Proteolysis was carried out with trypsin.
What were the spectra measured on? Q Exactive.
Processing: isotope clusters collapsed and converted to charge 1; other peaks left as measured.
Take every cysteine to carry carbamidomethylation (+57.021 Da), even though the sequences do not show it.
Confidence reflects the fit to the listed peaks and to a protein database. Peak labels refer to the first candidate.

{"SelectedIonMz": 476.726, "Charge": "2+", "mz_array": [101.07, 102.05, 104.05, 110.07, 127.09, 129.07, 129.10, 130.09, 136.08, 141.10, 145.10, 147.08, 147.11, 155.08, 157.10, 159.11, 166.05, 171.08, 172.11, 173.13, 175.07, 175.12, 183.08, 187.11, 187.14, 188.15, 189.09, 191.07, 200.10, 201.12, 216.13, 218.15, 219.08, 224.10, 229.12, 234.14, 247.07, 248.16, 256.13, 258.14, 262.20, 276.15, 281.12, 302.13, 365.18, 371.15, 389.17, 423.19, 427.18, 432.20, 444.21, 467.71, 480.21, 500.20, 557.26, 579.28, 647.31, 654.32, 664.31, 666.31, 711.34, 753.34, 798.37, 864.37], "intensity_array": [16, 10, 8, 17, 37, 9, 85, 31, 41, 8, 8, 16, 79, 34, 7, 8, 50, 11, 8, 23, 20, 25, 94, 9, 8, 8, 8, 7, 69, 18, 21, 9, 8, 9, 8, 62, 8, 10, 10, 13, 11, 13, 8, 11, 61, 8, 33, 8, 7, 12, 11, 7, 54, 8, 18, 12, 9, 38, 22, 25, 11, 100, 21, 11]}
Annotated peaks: y1 +K 147.11, y2 +S 234.14, y3 +M 365.18, y4 +D 480.21, y5 +V 579.28, y6 +S 666.31, y7 +S 753.34, b2 +AQ 200.10, y1-H2O 129.10, y1-NH3 130.09, y2-H2O 216.13, y8-NH3 864.37, y8-H2O 2+ 432.20, b2-NH3 183.08, a2 172.11, precursor-H2O 2+ 467.71, internal-SS-CO 147.08, internal-SV-CO 159.11, internal-SS 175.07, internal-SV 187.11, internal-MS 219.08, internal-DM 247.07, internal-SVD 302.13, internal-SSVD 389.17, Imm-Q 101.07, Imm-M 104.05
Sequence: AQSSVDMSK
Match confidence: confident, 99%
Other candidates: n/a
Matched intensity: 60% | Bonds covered: 7 of 8 | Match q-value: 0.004 | Precursor neutral mass: 951.437 Da | Cleavage: one end was not made by the enzyme | Residues whose order the peaks leave open: A1-Q2